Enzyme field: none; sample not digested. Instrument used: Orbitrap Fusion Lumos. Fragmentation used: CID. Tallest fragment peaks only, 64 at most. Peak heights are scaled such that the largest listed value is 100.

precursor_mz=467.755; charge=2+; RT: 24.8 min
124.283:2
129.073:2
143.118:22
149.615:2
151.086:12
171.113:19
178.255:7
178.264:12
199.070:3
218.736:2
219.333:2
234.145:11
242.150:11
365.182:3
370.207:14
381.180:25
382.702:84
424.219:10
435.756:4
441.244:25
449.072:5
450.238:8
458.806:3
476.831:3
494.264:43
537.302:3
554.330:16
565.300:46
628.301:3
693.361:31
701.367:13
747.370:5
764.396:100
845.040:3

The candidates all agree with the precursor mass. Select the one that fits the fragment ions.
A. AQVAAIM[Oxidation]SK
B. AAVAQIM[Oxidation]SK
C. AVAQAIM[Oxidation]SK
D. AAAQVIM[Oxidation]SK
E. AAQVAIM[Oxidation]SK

C: AVAQAIM[Oxidation]SK. Looking at matched b and y ions, we get 8 for A, 8 for B, 13 for C, 6 for D and 8 for E.

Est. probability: 99%
Explained peaks:
| m/z | ion |
|---|---|
| 234.145 | y2 |
| 381.180 | y3 |
| 494.264 | y4 |
| 565.300 | y5 |
| 693.361 | y6 |
| 764.396 | y7 |
| 382.702 | y7++ |
| 171.113 | b2 |
| 242.150 | b3 |
| 370.207 | b4 |
| 441.244 | b5 |
| 554.330 | b6 |
| 701.367 | b7 |
| 747.370 | y7-NH3 |
| 424.219 | b5-NH3 |
| 537.302 | b6-NH3 |
| 143.118 | a2 |
| 435.756 | p-CH4SO++ |